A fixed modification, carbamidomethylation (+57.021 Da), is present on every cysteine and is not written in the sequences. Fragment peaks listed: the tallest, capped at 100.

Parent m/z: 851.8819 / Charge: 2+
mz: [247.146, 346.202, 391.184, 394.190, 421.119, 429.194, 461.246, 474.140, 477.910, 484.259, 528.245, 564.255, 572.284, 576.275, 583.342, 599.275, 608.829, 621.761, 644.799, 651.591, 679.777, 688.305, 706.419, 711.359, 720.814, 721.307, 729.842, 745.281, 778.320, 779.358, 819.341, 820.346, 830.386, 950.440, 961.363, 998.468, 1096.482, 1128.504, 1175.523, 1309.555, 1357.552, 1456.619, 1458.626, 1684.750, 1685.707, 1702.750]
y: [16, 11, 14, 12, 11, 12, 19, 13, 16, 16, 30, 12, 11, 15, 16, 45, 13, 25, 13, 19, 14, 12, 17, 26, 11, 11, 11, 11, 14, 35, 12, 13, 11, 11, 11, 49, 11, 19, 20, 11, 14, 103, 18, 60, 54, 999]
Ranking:
1. FVVDDENGDLAHKDE (almost certain, 99%)
Molecular formula: C72H107N19O29
Calculated mass: 1701.7482 Da
Organism: Caulobacter vibrioides
Neutral mass: 1701.749 Da
Cleavage: one end was not made by the enzyme
Labelled peaks: 247.15 [b2], 391.18 [y3], 461.25 [b4], 528.25 [y4], 564.26 [y10^2], 576.28 [b5], 599.28 [y5], 621.76 [y11^2], 819.34 [b7], 998.47 [y9], 1175.52 [b11], 1357.55 [y12], 1456.62 [y13]

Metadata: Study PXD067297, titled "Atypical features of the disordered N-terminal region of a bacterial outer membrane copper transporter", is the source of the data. Sampled organism(s): Caulobacter vibrioides NA1000. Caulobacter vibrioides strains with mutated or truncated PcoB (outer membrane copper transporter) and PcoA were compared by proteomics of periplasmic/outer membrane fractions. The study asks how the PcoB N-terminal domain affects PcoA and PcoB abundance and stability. Sample conditions: strain: NA1000; medium: PYE. The protease here was trypsin. What were the spectra measured on? timsTOF Pro.